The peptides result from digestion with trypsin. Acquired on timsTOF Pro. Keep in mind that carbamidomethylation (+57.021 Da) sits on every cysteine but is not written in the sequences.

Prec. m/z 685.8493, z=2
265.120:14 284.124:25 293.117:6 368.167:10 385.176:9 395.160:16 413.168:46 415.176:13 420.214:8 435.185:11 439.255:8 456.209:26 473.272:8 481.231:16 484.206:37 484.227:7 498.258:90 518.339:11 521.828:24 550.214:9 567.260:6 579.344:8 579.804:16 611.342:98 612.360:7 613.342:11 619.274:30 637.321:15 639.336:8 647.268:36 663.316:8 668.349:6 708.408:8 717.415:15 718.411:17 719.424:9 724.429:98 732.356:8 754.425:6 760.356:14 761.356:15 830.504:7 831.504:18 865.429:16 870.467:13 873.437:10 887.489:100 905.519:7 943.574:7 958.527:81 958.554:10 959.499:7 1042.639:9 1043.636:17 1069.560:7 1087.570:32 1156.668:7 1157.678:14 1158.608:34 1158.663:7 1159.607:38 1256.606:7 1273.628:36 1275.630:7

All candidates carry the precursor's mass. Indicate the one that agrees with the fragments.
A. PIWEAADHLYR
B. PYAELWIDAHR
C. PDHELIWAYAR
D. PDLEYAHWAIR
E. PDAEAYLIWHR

The answer is PDAEAYLIWHR, option E. How many b and y ions does each candidate match? 3 for A, 4 for B, 4 for C, 4 for D and 16 for E.

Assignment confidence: confident, 99%
Interpreted peaks: b3 = 284.124, a4 = 385.176, b4-H2O = 395.160, b4 = 413.168, internal AEAY = 435.185, a5 = 456.209, y3-NH3 = 481.231, b5 = 484.206, y3 = 498.258, y9^2+ = 579.804, y4 = 611.342, a6 = 619.274, y10^2+ = 637.321, b6 = 647.268, y5 = 724.429, a7 = 732.356, b7 = 760.356, y6-NH3 = 870.467, b8 = 873.437, y6 = 887.489, y7 = 958.527, y8-H2O = 1069.560, y8 = 1087.570, y9 = 1158.608, y9 M+1 = 1159.607, y10-NH3 = 1256.606, y10 = 1273.628